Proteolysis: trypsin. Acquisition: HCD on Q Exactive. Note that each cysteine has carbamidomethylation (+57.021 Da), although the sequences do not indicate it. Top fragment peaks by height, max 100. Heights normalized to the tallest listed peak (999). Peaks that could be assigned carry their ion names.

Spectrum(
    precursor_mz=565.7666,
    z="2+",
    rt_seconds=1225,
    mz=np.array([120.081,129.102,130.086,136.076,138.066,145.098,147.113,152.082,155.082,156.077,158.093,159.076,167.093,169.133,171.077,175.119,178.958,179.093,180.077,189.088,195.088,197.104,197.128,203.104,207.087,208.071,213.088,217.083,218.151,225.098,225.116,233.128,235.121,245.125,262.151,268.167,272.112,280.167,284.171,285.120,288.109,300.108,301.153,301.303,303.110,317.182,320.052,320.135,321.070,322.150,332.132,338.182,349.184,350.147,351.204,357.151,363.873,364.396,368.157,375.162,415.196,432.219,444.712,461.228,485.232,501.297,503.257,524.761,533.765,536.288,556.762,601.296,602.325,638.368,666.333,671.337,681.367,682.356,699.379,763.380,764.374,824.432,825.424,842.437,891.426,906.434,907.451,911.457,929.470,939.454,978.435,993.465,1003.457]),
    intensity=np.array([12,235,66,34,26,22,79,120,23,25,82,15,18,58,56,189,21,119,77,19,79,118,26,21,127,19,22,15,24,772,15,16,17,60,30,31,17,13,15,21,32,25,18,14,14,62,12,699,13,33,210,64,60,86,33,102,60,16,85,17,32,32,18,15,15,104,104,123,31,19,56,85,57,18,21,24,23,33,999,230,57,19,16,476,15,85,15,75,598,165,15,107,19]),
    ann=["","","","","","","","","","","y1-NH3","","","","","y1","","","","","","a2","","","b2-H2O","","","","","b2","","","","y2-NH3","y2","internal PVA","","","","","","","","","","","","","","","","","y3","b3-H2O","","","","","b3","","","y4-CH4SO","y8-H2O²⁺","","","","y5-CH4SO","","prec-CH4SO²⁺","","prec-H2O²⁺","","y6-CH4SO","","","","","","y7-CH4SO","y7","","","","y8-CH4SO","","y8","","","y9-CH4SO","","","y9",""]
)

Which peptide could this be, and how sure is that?
#1 HSE(+14.02)PVAM(+15.99)SSR	0.90

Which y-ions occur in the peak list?
y1, y2, y3, y7, y8 and y9.

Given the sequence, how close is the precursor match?
The error is 0.0 ppm relative to the theoretical m/z of 565.7666.

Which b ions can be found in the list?
b2 and b3.